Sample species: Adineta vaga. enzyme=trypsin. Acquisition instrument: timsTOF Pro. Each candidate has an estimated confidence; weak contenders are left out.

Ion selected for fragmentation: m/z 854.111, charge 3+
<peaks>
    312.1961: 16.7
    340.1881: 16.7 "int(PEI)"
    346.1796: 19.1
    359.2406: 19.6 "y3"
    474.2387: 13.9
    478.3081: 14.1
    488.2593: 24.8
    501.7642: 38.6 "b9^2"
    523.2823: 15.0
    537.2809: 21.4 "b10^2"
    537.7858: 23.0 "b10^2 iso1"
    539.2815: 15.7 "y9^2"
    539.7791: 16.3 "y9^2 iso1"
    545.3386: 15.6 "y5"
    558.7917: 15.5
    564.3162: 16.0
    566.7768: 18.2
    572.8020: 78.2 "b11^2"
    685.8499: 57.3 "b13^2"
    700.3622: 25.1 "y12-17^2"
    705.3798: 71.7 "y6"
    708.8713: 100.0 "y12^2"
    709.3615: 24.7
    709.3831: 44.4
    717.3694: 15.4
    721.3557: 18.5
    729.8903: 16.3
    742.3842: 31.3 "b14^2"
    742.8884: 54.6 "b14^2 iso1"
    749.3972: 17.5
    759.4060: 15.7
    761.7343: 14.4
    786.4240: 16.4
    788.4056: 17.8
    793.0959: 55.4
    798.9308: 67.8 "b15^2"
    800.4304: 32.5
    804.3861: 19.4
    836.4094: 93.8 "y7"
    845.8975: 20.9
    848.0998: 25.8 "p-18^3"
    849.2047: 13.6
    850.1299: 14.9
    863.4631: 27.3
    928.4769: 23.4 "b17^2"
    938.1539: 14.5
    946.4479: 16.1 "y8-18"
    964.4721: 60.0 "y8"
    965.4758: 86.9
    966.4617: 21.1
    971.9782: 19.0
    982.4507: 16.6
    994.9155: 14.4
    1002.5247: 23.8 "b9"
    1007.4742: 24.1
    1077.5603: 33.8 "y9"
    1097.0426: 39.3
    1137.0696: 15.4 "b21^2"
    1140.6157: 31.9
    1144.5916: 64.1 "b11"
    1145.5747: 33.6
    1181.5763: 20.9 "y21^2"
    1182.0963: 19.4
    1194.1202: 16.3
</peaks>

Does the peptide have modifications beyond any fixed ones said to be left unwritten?
Yes. What should be reported: carbamidomethylation on C18.

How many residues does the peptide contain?
Residues: 23.

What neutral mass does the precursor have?
First m/z − 1.00728, then × 3: 2559.311 Da.

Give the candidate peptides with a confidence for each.
VVGIHIMDHAAPEIIQMC(cam)SVAIR, probability 99%

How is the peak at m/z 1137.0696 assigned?
That's b21^2 at m/z 1137.0696, in other words the first 21 residues (VVGIHIMDHAAPEIIQMCSVA), charge 2+.

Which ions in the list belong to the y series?
y3, y5, y6, y7, y8, y9, y12 and y21.